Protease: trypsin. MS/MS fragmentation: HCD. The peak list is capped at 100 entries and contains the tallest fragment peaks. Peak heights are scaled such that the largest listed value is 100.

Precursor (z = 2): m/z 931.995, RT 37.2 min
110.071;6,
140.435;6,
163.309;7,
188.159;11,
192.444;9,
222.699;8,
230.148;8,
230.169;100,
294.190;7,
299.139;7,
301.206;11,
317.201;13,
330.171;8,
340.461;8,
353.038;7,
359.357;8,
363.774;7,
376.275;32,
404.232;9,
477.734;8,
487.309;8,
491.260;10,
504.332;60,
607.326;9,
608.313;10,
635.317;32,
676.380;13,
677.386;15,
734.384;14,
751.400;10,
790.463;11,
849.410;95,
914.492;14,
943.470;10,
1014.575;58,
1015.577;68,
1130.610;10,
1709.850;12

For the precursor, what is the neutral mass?
The value is 1861.975 Da, the product of (m/z − 1.00728) and 2.

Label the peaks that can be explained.
376.275: y1, 504.332: y2, 676.380: y4, 1014.575: y7, 317.201: b1, 404.232: b2, 491.260: b3, 635.317: b5, 734.384: b6, 849.410: b7, 487.309: y2-NH3, 607.326: a5, 230.169: cleaved tag, 1015.577: y7 M+1

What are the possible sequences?
- (+229.16)-SSSGSVDPQLGDQK(+229.16), probability 99%

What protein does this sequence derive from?
Voltage-dependent T-type calcium channel subunit alpha-1H (Cacna1h, O88427, Mus musculus), residues 1103 to 1116.

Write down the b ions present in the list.
b1, b2, b3, b5, b6 and b7.

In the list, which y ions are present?
y1, y2, y4 and y7.